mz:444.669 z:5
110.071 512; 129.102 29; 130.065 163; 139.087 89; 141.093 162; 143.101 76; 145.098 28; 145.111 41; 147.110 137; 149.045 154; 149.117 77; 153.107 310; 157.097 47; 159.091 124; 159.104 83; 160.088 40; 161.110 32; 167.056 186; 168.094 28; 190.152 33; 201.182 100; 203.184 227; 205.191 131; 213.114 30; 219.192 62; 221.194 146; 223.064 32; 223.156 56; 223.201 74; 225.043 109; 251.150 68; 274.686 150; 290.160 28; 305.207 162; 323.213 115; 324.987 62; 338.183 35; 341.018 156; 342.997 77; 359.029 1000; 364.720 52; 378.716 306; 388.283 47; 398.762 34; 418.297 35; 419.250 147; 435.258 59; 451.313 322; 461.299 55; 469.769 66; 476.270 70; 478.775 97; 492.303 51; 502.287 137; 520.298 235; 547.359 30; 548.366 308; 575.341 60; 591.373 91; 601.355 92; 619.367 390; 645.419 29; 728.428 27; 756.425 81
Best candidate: [iTRAQ8plex]-NTVHLSWK[iTRAQ8plex]PPK[iTRAQ8plex] (0.99)
Modified residues: an iTRAQ 8-plex tag on the N-terminus, an iTRAQ 8-plex tag on K8 and an iTRAQ 8-plex tag on K11
Monoisotopic mass: 2218.3354 Da
Intensity explained: 43%
Bond coverage: 9 of 10
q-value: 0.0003
Stretches of unproven order: W7-K8
Assignments:
m/z 110.071: immonium H
m/z 159.091: immonium W
m/z 223.156: int. HL-CO
m/z 251.150: int. HL
m/z 274.686: y2^2
m/z 323.213: y3^2
m/z 378.716: b4^2
m/z 419.250: b1
m/z 435.258: b5^2
m/z 451.313: y1
m/z 469.769: b6-H2O^2
m/z 478.775: b6^2
m/z 492.303: a2
m/z 502.287: b2-H2O
m/z 520.298: b2
m/z 548.366: y2
m/z 591.373: a3
m/z 601.355: b3-H2O
m/z 619.367: b3
m/z 645.419: y3
m/z 728.428: a4
m/z 756.425: b4

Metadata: The sample was prepared from Sus scrofa domesticus. The sample: run type: fraction series; strain: Duroc x Landrace x Large White crossbred; material: longissimus dorsi skeletal muscle; multiplexed diets: control (1.31% lysine), lysine deficiency (0.83% lysine), lysine rescue, pooled reference; fraction: 8. Peptides were produced with trypsin as the protease. The mass spectrometer used was Orbitrap Fusion, with HCD as the fragmentation method.